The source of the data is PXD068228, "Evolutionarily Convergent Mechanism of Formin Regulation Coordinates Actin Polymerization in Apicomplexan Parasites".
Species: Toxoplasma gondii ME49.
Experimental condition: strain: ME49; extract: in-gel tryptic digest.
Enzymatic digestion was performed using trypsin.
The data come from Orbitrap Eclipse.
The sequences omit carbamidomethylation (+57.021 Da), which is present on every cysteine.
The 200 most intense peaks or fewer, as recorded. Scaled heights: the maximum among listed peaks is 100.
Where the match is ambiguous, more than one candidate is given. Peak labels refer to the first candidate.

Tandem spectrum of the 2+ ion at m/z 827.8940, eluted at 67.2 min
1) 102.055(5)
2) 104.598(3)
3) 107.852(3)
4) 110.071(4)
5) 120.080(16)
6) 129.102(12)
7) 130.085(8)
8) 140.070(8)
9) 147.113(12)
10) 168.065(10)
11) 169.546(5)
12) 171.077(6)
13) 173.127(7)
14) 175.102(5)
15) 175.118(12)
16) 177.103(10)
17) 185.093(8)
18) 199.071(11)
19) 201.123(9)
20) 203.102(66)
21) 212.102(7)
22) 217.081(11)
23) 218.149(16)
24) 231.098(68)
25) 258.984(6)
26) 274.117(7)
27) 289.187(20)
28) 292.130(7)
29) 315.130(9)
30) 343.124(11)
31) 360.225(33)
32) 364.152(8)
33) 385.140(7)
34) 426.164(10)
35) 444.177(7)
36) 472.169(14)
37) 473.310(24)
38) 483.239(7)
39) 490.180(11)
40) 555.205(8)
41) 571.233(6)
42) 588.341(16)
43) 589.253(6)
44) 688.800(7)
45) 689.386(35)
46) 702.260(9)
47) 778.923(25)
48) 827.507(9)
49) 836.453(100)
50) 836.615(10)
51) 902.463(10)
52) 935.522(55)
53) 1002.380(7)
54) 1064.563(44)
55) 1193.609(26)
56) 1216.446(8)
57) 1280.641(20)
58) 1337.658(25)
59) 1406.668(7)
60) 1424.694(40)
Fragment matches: 102.055 [immonium E], 120.080 [immonium F], 129.102 [y1-18], 130.085 [y1-17], 147.113 [y1], 199.071 [int ES-18], 201.123 [y2-17], 203.102 [a2], 217.081 [int ES], 218.149 [y2], 231.098 [b2], 289.187 [y3], 360.225 [y4], 364.152 [int FTD], 444.177 [b5-18], 473.310 [y5], 588.341 [y6], 689.386 [y7], 702.260 [b7-18], 836.453 [y8], 935.522 [y9], 1064.563 [y10], 1193.609 [y11], 1280.641 [y12], 1337.658 [y13], 1424.694 [y14]
Peptide call: TESGSEEVFTDIAAAK, very high, 99%
Mods: none; Formula: C70H111N17O29; Calculated mass: 1653.7734 Da; Mass error: +0.1 ppm; Matched intensity: 71%; Bond coverage: 14 of 15; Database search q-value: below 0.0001; From protein: glutamate--tRNA ligase (TGME49_263870, S8F214); Position in protein: 120-135; Species: Toxoplasma gondii; Order not shown by the fragments: T1-E2